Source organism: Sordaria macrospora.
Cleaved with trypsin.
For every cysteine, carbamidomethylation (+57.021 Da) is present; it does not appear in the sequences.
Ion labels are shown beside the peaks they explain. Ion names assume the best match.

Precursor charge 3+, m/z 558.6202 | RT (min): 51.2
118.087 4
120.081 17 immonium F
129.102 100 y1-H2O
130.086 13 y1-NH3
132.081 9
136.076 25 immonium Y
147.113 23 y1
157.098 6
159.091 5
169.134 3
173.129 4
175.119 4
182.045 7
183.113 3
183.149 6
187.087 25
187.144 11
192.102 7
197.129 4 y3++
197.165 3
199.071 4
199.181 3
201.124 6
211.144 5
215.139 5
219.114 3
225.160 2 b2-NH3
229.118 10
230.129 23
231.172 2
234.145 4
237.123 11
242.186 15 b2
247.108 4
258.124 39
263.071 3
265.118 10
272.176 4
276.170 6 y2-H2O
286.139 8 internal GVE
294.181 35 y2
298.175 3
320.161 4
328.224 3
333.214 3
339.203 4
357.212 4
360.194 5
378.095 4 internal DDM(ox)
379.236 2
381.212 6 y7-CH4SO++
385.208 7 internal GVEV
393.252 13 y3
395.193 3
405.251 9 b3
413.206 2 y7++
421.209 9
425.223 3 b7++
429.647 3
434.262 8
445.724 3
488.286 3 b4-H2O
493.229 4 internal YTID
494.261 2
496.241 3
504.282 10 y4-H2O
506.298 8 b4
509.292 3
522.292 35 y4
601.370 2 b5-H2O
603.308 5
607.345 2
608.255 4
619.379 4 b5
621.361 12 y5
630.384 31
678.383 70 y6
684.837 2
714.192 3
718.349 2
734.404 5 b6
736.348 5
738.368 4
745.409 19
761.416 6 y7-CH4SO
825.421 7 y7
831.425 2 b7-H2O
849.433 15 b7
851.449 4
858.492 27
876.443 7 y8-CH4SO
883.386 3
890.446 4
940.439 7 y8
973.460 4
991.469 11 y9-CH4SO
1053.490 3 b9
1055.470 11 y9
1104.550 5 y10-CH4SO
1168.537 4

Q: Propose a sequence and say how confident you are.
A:
  LKYTIDDM(ox)GVEVFK [99%]
Apparently also in the isolation window: AWLDPVTVSK, charge 2, m/z 558.31; its peaks: y2 234.145, b2 258.124, y3 333.214, y4 434.262, y6 630.384, y7 745.409, y8 858.492